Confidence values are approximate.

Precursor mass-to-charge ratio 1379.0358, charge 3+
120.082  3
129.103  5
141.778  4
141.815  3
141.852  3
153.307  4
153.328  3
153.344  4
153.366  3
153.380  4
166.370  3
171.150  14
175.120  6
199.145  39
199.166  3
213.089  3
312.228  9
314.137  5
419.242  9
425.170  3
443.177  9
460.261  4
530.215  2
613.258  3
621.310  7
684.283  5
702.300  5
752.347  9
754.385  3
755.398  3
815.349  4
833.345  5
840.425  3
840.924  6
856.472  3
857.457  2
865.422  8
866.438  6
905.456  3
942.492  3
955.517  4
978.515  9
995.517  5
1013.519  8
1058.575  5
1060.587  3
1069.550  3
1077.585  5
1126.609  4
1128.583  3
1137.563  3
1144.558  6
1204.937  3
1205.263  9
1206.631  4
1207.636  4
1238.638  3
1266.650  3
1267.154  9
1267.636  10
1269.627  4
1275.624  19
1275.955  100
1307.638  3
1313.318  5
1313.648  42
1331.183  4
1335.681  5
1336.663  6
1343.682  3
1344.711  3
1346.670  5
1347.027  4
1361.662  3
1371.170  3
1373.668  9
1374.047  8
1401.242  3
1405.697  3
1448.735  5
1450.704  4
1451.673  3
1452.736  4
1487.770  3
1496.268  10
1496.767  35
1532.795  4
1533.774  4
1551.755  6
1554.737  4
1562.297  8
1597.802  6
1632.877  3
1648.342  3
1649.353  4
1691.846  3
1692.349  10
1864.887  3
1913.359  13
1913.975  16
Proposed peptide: VVLPDTESTAMPSFKGPLEVEVEKTDEEVLLMSDLMR
P(correct): 0.99
Elemental formula: C180H296N42O62S3
Protein match: Tungsten containing formylmethanofuran dehydrogenase, subunit D (fwdD, Q6LXU9)
Protein positions: 87-123
Residues whose order the peaks leave open: P4-E7, S8-T9, P12-K15, G16-E23, S33-D34, L35-M36
Fragment assignments: 120.08 immonium F, 171.15 a2, 175.12 y1, 199.15 b2, 312.23 b3, 314.14 internal-PDT, 419.24 y3, 443.18 internal-PDTE, 460.26 internal-PSFK, 530.22 internal-PDTES, 621.31 y5, 752.35 y6, 754.39 b7, 840.43 y14(2+), 840.92 y14(2+) M+1, 865.42 y7, 942.49 b9, 978.52 y8, 995.52 b10-18, 1013.52 b10, 1077.59 y9, 1144.56 b11, 1206.63 y10, 1207.64 y10 M+1, 1266.65 y22(2+), 1267.15 y22(2+) M+1, 1335.68 y11, 1450.70 y12, 1487.77 y26-17(2+), 1496.27 y26(2+), 1551.76 y13, 1692.35 b31(2+)

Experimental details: Species listed for the study: Nitratidesulfovibrio vulgaris str. Hildenborough and Methanococcus maripaludis S2. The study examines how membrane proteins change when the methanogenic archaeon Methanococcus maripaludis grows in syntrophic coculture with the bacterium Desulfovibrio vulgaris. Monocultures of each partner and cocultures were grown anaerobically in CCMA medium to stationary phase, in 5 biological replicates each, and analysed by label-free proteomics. Digestion: trypsin. Spectra from Orbitrap Exploris 480, fragmentation method HCD.